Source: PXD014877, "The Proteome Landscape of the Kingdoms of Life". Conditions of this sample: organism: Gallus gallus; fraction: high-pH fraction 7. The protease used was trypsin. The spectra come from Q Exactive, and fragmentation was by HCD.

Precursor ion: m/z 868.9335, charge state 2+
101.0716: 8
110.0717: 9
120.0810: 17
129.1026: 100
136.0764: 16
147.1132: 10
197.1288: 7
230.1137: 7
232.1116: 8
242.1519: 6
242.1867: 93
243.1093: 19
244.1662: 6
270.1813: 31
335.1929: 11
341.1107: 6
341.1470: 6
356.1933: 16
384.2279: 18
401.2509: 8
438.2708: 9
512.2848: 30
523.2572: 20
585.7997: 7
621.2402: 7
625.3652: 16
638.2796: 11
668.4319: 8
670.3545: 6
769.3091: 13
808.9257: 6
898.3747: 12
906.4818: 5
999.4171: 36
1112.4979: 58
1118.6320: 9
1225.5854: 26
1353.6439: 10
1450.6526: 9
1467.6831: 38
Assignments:
ion	m/z
y1 +K	147.1132
y3 +ST	335.1929
y5 +GM	523.2572
y6 +D	638.2796
y8 +EM	898.3747
y9 +T	999.4171
y10 +L	1112.4979
y11 +I	1225.5854
y12 +Q	1353.6439
y13 +N	1467.6831
b2 +(cam)-VI	270.1813
b3 +N	384.2279
b4 +Q	512.2848
b5 +I	625.3652
y13-NH3	1450.6526
a1	129.1026
a2	242.1867
int. QI	242.1519
int. NQ	243.1093
int. INQ	356.1933
imm Q	101.0716
Possible identities:
* (cam)-VINQILTEMDGMSTK (low)